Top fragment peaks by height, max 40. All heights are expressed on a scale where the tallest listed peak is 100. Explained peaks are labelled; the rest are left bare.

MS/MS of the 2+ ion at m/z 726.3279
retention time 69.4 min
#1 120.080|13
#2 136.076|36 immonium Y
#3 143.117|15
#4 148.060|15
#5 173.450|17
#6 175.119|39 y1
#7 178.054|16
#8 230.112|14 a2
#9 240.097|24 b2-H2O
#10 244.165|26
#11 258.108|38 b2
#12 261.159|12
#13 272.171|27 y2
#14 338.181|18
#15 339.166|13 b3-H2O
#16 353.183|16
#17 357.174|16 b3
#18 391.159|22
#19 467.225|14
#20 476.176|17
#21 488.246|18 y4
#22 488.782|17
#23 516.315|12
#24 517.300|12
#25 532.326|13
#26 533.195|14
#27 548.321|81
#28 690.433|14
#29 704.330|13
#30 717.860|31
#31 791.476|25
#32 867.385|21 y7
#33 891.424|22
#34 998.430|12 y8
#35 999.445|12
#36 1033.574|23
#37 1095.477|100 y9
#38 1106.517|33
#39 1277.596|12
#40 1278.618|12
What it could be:
  QEVPMYTDSEPR	0.99
Chemical formula: C61H94N16O23S; Calculated monoisotopic mass: 1450.6398 Da; Error: +1.0 ppm; Explained intensity: 40%; Cleavages seen: 7 of 11; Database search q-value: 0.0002; Taxon: Homo sapiens; Precursor neutral mass: 1450.641 Da

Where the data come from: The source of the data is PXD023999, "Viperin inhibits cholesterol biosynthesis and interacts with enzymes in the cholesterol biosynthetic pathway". Taxon: Homo sapiens. Recorded for this sample: strain: HEK293T; material: cells; genotype: 3x-FLAG empty vector; treatment: anti-FLAG pull-down; extract: anti-FLAG immunoprecipitation. The proteins were cleaved with trypsin. The instrument was Orbitrap Fusion, and the fragmentation method was HCD.